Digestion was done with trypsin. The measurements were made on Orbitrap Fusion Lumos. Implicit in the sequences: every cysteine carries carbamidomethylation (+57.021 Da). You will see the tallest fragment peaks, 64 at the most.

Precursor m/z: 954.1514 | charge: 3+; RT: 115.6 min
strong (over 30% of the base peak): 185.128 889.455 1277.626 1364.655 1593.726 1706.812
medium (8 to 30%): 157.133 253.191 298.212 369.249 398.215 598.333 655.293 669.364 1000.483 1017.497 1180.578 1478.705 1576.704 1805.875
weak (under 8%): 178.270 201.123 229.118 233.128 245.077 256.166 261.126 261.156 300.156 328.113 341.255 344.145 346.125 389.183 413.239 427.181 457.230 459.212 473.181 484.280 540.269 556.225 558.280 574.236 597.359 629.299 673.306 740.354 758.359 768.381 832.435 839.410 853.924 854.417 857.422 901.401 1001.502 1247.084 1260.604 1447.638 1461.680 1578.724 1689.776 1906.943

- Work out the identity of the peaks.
  157.133 [a2], 185.128 [b2], 201.123 [TV internal], 229.118 [LD internal], 245.077 [DE internal], 256.166 [AIA internal], 261.156 [y2], 298.212 [b3], 300.156 [ALD internal], 328.113 [DET-H2O internal], 341.255 [a4], 344.145 [DLD internal], 346.125 [DET internal], 369.249 [b4], 389.183 [PYQ internal], 398.215 [y3], 413.239 [IALD internal], 457.230 [LDLD internal], 459.212 [LDET internal], 597.359 [b6], 598.333 [y5], 669.364 [y6], 832.435 [y7], 889.455 [y8], 1000.483 [y9-NH3], 1017.497 [y9], 1180.578 [y10], 1260.604 [y11-NH3], 1277.626 [y11], 1364.655 [y12], 1461.680 [y13-NH3], 1478.705 [y13], 1576.704 [y14-NH3], 1593.726 [y14], 1689.776 [y15-NH3], 1706.812 [y15], 1805.875 [y16], 1906.943 [y17]

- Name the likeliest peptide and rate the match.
  LAIALDLDETVLDNSPYQGYASIHNK (0.99)